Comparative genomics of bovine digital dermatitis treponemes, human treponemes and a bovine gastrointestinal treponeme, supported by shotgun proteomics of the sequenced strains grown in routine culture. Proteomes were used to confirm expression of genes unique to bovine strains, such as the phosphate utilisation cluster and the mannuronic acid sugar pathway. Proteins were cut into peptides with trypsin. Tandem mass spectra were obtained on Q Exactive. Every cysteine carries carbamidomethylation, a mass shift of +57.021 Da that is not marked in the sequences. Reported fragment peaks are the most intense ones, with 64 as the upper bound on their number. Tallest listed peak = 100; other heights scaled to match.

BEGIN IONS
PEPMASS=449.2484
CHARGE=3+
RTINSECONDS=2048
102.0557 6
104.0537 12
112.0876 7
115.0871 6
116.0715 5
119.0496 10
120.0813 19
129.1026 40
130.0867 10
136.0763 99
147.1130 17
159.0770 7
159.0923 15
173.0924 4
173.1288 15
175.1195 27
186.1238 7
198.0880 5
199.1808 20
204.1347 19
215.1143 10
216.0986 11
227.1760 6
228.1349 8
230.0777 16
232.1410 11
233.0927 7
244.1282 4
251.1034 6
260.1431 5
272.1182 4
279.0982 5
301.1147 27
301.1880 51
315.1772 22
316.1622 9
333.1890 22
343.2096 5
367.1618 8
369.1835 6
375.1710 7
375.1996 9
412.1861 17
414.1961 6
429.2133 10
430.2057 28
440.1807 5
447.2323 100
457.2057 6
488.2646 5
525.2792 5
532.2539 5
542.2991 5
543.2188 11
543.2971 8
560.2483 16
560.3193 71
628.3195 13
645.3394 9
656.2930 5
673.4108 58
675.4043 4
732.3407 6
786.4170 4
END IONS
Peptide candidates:
* MKDNAILINTGR (98%)
PTMs: none
Formula: C56H100N18O18S
Monoisotopic mass: 1344.7184 Da
Bonds covered: 8 of 11
Residues whose order the peaks leave open: M1-K2, N4-A5
Peak labels:
y1 175.1195
y2 232.1410
y3 333.1890
y4 447.2323
y5 560.3193
b2 260.1431
b3 375.1710
b5 560.2483
b7 786.4170
y2-NH3 215.1143
y3-H2O 315.1772
y3-NH3 316.1622
y4-NH3 430.2057
b5-NH3^2+ 272.1182
a5 532.2539
int. TG 159.0770
int. NT-H2O 198.0880
int. IL-CO 199.1808
int. NT 216.0986
int. IL 227.1760
int. IN 228.1349
int. DN 230.0777
int. KD 244.1282
int. DNA 301.1147
int. DNAI 414.1961
int. KDNA 429.2133
M immonium 104.0537
R-NH3 immonium 112.0876